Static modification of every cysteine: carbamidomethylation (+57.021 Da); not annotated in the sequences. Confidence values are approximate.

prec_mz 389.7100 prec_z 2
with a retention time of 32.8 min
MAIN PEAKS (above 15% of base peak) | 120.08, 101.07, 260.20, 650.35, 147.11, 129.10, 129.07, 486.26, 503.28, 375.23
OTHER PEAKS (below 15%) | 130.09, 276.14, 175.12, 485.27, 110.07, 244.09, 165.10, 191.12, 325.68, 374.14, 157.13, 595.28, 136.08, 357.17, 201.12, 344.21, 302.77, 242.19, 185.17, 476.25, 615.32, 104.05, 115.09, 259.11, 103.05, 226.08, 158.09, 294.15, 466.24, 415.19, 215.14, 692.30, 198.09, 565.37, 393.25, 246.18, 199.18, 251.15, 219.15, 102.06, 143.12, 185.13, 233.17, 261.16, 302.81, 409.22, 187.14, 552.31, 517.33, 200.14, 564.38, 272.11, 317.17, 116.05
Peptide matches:
  GAFQDLK (98%)
PTMs: none
Molecular formula: C35H55N9O11
Cleavages seen: 5 of 6
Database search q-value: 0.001
Measured neutral mass: 777.405 Da
Peak labels: [(147.11, "y1"), (260.20, "y2"), (375.23, "y3"), (503.28, "y4"), (650.35, "y5"), (325.68, "y5^2+"), (129.07, "b2"), (276.14, "b3"), (129.10, "y1-18"), (130.09, "y1-17"), (242.19, "y2-18"), (485.27, "y4-18"), (486.26, "y4-17"), (317.17, "y5-17^2+"), (101.07, "a2"), (244.09, "int QD"), (120.08, "immonium F")]

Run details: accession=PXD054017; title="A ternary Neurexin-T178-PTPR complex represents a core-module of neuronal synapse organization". The study's record names Mus musculus and Rattus norvegicus. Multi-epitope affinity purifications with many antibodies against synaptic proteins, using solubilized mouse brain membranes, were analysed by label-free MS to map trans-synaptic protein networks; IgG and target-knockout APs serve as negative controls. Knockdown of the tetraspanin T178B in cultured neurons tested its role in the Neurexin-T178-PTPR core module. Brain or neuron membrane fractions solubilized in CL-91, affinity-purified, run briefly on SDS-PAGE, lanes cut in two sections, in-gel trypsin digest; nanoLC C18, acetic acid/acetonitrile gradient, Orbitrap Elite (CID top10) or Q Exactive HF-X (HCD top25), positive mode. Digest: trypsin. Dissociation method: HCD.